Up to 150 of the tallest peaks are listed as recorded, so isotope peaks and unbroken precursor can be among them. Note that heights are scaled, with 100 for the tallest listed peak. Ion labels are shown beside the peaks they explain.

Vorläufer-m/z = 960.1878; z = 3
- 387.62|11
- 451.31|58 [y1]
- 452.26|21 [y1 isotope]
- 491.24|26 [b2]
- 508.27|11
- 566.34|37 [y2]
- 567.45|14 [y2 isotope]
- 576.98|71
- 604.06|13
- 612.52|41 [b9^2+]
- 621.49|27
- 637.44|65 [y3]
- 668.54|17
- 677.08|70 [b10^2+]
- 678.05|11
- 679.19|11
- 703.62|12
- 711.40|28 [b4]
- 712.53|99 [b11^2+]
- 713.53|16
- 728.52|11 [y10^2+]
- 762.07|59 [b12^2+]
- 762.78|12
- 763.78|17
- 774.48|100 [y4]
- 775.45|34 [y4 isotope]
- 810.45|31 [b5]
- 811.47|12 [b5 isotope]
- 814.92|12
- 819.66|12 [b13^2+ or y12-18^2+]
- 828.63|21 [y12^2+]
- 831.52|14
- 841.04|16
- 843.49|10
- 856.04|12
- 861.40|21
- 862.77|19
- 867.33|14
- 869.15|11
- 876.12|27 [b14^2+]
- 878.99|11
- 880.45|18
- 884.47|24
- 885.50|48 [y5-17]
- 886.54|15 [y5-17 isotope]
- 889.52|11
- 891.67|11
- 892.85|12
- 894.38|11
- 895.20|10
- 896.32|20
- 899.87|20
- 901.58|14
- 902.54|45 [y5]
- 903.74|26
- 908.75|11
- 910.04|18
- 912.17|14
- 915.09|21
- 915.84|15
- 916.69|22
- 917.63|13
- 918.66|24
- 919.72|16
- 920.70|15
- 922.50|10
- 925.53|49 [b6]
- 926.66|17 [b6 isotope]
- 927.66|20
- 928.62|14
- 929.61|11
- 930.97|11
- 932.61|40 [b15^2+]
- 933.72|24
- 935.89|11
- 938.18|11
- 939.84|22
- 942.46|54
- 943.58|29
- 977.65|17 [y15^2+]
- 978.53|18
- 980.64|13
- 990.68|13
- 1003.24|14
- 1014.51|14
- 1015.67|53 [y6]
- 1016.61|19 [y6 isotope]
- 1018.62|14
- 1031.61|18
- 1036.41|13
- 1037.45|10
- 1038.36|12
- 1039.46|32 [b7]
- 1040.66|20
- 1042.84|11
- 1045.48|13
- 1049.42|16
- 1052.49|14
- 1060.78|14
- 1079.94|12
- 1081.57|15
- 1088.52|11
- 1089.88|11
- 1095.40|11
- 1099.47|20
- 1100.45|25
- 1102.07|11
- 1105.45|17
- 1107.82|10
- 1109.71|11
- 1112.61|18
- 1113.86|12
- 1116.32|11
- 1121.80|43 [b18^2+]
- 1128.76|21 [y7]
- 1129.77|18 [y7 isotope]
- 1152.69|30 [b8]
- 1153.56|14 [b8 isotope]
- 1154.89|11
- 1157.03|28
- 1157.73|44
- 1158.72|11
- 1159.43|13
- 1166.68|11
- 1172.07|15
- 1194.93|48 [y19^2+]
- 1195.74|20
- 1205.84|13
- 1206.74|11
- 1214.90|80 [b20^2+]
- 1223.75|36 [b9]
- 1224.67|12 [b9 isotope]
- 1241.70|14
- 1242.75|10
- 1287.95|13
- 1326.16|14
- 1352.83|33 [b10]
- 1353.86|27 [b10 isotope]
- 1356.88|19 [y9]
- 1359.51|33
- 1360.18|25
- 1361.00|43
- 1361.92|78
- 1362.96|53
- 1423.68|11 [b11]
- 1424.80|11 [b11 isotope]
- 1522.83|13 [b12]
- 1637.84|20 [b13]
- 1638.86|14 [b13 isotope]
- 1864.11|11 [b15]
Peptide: (+304.21)-ADGYVDNLAEAVDLLLQHADK(+304.21)
Match probability: 0.99
PTMs: a TMTpro tag on the N-terminus and a TMTpro tag on K21; Monoisotopic mass: 2877.5369 Da; Error: +1.6 ppm; Explained intensity: 46%; Cleavages seen: 18 of 20; Protein: Phospholysine phosphohistidine inorganic pyrophosphate phosphatase (LHPP, Q9H008); Position in protein: 250-270; Observed mass: 2877.542 Da; Residues the ladder does not order: A1-D2, G3-Y4

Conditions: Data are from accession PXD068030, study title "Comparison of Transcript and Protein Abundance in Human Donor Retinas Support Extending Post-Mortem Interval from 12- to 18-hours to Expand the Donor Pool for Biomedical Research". Sample: Homo sapiens. Sample conditions: material: retina (macular punch inferior to fovea); mixed in multiplex: post-mortem interval 12 h and 18 h, 7 donors; fraction: high pH fraction 29% acetonitrile. The sample was digested using trypsin. Instrument: Orbitrap Eclipse, CID. MS2 resolution: low (0.5 m/z tolerance).